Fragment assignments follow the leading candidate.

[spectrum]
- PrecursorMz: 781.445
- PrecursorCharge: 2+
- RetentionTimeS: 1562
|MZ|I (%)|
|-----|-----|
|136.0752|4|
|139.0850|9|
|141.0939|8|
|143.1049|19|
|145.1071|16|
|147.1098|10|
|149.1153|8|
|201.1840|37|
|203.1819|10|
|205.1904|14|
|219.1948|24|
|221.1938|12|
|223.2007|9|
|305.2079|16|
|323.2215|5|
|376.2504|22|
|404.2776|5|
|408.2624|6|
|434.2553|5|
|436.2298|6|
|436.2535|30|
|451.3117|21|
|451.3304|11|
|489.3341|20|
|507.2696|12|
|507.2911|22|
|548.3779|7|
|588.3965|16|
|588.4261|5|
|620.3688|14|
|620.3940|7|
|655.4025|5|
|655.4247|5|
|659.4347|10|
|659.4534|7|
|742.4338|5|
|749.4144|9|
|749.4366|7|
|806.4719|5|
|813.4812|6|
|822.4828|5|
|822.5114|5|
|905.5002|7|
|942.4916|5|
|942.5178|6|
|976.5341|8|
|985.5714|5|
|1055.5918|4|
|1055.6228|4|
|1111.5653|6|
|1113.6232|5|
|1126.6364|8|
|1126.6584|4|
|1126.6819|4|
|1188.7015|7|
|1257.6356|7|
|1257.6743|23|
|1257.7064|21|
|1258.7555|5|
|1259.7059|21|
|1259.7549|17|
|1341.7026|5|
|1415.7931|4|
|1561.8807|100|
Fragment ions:
451.3117,y1 +K(+304.21)
655.4025,y3 +GF
813.4812,y5 +SA
942.5178,y6 +E
1055.5918,y7 +I
1126.6364,y8 +A
436.2535,b1 +(+304.21)-M
507.2911,b2 +A
620.3688,b3 +I
749.4144,b4 +E
1111.5653,b8
408.2624,a1
1561.8807,p
Proposed peptide: (+304.21)-MAIESAGFK(+304.21), 0.99
Modifications: an iTRAQ 8-plex tag on the N-terminus and an iTRAQ 8-plex tag on K9
Formula: C56[13C]14H116N16[15N]2O19S
Calculated mass: 1560.8795 Da
Explained intensity: 31%
Cleavages seen: 6 of 8
Species: Felis catus

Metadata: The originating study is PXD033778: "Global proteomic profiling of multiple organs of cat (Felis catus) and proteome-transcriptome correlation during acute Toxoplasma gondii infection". Species of origin: Felis catus. The sample: time: 7 days post-infection. The peptides result from digestion with trypsin. Instrument used: TripleTOF 5600.